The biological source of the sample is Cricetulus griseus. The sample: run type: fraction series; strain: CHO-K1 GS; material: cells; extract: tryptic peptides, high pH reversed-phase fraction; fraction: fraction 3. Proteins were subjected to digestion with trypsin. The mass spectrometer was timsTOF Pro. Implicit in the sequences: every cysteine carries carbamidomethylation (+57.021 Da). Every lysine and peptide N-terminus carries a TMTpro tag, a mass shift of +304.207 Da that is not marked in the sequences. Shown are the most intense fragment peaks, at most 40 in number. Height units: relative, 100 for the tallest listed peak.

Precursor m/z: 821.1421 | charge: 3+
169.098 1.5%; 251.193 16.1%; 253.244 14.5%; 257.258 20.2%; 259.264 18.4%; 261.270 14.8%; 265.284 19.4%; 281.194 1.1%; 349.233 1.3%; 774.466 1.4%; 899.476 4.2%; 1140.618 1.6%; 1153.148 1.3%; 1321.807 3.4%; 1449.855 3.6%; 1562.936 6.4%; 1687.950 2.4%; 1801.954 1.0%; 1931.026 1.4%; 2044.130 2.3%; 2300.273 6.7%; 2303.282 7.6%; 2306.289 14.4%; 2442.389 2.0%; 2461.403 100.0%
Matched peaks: 899.48 (y8); 1140.62 (y11 +GAL); 1687.95 (y13 +KD); 1931.03 (y15 +QD); 2044.13 (y16 +L); 774.47 (b4); 1321.81 (b6 +KD); 1449.86 (b8 +GA); 1562.94 (b9 +L); 2461.40 (prec)
Peptide: ILQDKDGALPATMVQPR, good, 90%
Formula: C96[13C]14H187N25[15N]4O31S | Order not shown by the fragments: Q3-D4, K5-D6, G7-A8, P10-R17